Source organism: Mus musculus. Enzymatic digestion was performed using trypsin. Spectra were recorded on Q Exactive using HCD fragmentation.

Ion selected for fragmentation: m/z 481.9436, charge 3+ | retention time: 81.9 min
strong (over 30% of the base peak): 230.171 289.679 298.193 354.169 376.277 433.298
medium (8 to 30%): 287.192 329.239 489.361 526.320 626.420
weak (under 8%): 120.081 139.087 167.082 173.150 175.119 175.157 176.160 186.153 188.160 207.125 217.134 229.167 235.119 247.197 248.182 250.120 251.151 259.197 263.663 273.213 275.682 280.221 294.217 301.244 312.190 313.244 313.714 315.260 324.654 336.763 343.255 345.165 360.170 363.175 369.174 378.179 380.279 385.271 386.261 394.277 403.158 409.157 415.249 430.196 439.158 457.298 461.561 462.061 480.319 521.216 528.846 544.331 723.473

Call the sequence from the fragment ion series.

In neutral form, the 3+ precursor at m/z 481.9436 has a mass of 1442.809 Da.

Series: y; read from: C-terminus; start: water plus a proton (19.018):
y1 376.277: +357.259 = K(+229.16)
y2 489.361: +113.084 = L/I
y3 626.420: +137.059 = H
y4 723.473: +97.053 = P
How far from the last y ion to MH+? 720.34 = an unresolved gap

Series: b; read from: N-terminus; start: a proton (1.007):
b1 329.239: +328.232 = V with the terminal +229.16
b2 457.298: +128.059 = Q

Across the two ladders, b 457.298 to the complement of y 723.473: 264.05 = an unresolved gap

So far the sequence reads (tmt)-VQ<gap 264.05>PHLK(tmt), with masses in place of the unread parts. Read L as L or I.

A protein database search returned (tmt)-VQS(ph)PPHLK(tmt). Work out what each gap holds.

S(ph)P accounts for the 264.05 gap (calc. 264.051).
Its calculated mass is 1442.805 Da, and the precursor gives 1442.809.

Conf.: 99%
Peak annotations:
230.171	cleaved tag
301.244	a1
313.714	y3++
329.239	b1
376.277	y1
457.298	b2
489.361	y2
526.320	b3-H3PO4
626.420	y3
723.473	y4